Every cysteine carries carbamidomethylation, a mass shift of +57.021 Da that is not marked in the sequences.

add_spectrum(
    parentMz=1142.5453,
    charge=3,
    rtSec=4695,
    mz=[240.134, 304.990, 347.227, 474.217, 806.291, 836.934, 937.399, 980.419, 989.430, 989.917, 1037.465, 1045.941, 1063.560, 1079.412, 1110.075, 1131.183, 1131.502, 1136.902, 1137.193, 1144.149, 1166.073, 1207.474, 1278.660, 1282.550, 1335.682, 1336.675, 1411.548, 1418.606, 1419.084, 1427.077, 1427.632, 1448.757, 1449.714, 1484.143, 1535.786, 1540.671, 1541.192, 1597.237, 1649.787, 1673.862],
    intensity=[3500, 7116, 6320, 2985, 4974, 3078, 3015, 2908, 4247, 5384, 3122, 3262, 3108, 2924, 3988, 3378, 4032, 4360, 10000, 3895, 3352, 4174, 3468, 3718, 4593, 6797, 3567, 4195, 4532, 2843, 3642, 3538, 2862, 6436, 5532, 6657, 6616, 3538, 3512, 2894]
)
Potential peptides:
1. KESEGCDCLQGFQLTHSLGGGTGSGMGTLLISK, high
Mods: only the fixed ones
Molecular formula: C142H233N41O51S3
Error: +2.3 ppm
Matched intensity: 57%
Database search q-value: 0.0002
Order taken from the database: K1-S3, G5-D7, C8-L9, G11-F12, Q13-T15, G23-G25, M26-L30, I31-K33
Interpreted peaks: b2-18 = 240.134, y3 = 347.227, b4 = 474.217, b7 = 806.291, y18^2 = 836.934, b16-17^2 = 937.399, b17-18^2 = 980.419, b17^2 = 989.430, b18-17^2 = 1037.465, b18^2 = 1045.941, y11 = 1063.560, b9 = 1079.412, y23^2 = 1110.075, b21^2 = 1131.502, b10 = 1207.474, y14 = 1278.660, b25^2 = 1282.550, y15 = 1335.682, y15 13C = 1336.675, b12 = 1411.548, b28-17^2 = 1418.606, y16 = 1448.757, y17 = 1535.786, y30^2 = 1541.192

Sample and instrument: The digest was prepared with trypsin. Acquisition details: instrument Q Exactive HF-X, fragmentation HCD.